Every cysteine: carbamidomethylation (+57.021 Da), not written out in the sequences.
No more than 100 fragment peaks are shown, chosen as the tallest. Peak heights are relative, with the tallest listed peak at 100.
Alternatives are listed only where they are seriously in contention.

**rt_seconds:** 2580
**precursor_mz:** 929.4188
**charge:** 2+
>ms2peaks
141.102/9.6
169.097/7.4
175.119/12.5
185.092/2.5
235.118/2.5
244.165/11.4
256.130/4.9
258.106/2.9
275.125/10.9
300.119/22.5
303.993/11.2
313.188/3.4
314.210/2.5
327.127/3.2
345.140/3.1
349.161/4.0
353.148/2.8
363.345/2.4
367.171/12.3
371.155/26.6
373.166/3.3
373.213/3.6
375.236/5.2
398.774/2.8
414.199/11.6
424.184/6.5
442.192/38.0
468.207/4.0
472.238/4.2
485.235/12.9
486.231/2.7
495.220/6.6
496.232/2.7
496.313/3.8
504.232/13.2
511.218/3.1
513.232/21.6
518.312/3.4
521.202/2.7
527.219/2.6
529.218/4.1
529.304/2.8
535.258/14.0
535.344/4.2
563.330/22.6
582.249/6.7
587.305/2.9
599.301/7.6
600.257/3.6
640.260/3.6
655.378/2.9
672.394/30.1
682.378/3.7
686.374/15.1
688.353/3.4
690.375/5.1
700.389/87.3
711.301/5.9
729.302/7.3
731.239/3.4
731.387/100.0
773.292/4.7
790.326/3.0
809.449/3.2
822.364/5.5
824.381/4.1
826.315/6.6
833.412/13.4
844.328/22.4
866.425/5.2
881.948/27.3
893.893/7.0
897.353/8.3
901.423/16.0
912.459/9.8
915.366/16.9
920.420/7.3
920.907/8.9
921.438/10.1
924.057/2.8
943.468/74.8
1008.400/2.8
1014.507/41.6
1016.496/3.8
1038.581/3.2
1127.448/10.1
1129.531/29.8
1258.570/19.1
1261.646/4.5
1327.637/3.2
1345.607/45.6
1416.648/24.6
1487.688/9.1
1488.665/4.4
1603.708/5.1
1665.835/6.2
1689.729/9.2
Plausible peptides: {"APSDAASEDAPDPVCTVR": "99%"}
Mods: only the fixed ones
Molecular formula: C75H120N22O31S
Calculated mass: 1856.8211 Da
Precursor mass error: +1.1 ppm
Bond coverage: 14 of 17
Precursor neutral mass: 1856.823 Da
Assignments: {"a2": 141.102, "b2": 169.097, "y1": 175.119, "PS internal": 185.092, "b3": 256.130, "DAA internal": 258.106, "PSD internal": 300.119, "SDAA internal": 345.140, "b4-18": 353.148, "b4": 371.155, "y3": 375.236, "a5": 414.199, "b5-18": 424.184, "b5": 442.192, "a6": 485.235, "b6-18": 495.220, "b6": 513.232, "y4": 535.258, "b7-18": 582.249, "b7": 600.257, "b8-18": 711.301, "b8": 729.302, "y6": 731.387, "b9-18": 826.315, "b9": 844.328, "y17^2": 893.893, "b10-18": 897.353, "b10": 915.366, "precursor-18^2": 920.420, "precursor-17^2": 920.907, "y8": 943.468, "y9": 1014.507, "b12": 1127.448, "y10": 1129.531, "y11": 1258.570, "y12": 1345.607, "y13": 1416.648, "y14": 1487.688, "y16": 1689.729}

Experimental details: The origin of the sample is Bos taurus. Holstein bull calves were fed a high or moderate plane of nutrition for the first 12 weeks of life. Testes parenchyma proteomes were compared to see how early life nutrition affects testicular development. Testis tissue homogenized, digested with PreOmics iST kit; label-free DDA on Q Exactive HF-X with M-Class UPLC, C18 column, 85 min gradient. Recorded for this sample: material: testes parenchyma. The protein sample was treated with trypsin for digestion. The fragmentation method was HCD.